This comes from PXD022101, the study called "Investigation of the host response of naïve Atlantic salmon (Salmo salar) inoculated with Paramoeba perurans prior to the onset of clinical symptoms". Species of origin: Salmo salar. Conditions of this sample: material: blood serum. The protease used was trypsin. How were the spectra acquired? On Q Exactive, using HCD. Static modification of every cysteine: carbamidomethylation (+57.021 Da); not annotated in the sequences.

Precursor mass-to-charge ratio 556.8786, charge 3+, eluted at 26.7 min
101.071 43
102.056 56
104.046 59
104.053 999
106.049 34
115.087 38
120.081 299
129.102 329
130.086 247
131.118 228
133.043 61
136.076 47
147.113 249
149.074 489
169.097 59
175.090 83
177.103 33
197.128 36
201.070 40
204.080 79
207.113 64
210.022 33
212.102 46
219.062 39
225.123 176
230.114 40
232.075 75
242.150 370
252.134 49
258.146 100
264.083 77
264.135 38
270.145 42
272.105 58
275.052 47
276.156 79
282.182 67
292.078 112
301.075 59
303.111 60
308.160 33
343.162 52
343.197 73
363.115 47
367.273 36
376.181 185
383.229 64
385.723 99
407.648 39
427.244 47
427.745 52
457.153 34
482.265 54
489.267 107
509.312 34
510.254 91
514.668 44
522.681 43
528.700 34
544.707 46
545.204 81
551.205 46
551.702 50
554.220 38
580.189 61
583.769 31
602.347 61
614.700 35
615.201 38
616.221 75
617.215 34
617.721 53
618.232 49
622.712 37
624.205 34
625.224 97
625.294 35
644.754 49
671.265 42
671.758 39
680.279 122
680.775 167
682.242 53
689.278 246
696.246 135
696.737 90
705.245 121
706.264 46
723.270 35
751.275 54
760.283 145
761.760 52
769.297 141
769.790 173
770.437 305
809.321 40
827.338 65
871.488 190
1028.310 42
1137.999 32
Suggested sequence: MCAAEAAVSDDSFEK and a calcium ion in place of two protons (+37.947 Da), position not fixed by the fragments
Est. probability: 90%
Lower-ranked matches: none close
Measured neutral mass: 1667.614 Da
Peak identities:
ion	m/z
M immonium	104.05
AAV internal	242.15
y1-H2O	129.10
F immonium	120.08
y1	147.11
y1-NH3	130.09
y13^2	689.28
y13-H2O^2 13C	680.78
y14-H2O^2	760.28
y14^2	769.30
y13-H2O^2	680.28
b2	292.08
y2-H2O	258.15
y4	510.25
y2	276.16
a2	264.08
y7	827.34
C(cam) immonium	133.04
CAA internal	303.11
E immonium	102.06
y11^2	618.23
y12-H2O^2	644.75
b3	363.12
precursor-NH3^3	551.21
y7-H2O	809.32